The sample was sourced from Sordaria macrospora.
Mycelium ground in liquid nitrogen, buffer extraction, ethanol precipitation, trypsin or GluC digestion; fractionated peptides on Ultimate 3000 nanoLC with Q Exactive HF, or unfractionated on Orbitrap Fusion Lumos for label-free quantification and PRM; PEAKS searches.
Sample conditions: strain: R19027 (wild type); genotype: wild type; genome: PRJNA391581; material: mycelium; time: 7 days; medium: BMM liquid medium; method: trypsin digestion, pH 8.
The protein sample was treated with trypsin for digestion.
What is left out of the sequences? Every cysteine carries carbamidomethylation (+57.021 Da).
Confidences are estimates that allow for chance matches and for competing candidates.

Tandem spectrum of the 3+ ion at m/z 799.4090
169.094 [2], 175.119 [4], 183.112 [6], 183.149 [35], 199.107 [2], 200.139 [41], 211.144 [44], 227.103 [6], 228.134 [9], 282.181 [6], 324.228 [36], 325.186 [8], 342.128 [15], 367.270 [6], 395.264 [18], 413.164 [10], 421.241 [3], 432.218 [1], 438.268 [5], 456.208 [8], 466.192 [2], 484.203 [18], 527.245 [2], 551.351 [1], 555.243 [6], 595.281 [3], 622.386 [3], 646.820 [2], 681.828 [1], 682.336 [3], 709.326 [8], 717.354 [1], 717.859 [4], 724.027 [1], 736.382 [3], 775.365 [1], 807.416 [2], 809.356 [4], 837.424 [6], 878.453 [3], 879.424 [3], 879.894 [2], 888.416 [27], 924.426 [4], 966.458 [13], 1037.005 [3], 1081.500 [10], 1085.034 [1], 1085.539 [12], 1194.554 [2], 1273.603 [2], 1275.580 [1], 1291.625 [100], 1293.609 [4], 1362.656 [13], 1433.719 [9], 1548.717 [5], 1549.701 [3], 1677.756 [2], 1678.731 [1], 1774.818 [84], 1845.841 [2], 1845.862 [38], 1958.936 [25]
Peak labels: y1 +R = 175.119 | y3 +QE = 432.218 | y4 +Y = 595.281 | y5 +N = 709.326 | y6 +K = 837.424 | y7 +E = 966.458 | y8 +D = 1081.500 | y9 +L = 1194.554 | y10 +P = 1291.625 | y11 +A = 1362.656 | y11^2 = 681.828 | y12 +A = 1433.719 | y12^2 = 717.354 | y13 +D = 1548.717 | y14 +E = 1677.756 | y15 +P = 1774.818 | y16 +A = 1845.862 | y17 +L = 1958.936 | y19^2 +PL = 1085.034 | b2 +NL = 228.134 | b3 +P = 325.186 | b4 +L = 438.268 | b5 +L = 551.351 | b6 +A = 622.386 | y10-18 = 1273.603 | b4-17 = 421.241 | a2 = 200.139 | internal-LP-28 = 183.149 | internal-PE-28 = 199.107 | internal-LP = 211.144 | internal-PE = 227.103 | internal-LAP = 282.181 | internal-LPL = 324.228 | internal-PED = 342.128 | internal-PLLA = 395.264 | internal-APED = 413.164 | internal-PEDAA = 484.203
Peptide call: NLPLLAPEDAAPLDEKNYQER
Certainty: 0.99
Formula: C105H166N28O36; Calculated mass: 2395.2020 Da; Bond coverage: 18 of 20; Source protein: cysteine--tRNA ligase (SMACR_03362, A0A8S8ZV43); Position in protein: 164-184; Measured neutral mass: 2395.205 Da; Order taken from the database: N1-L2, Q19-E20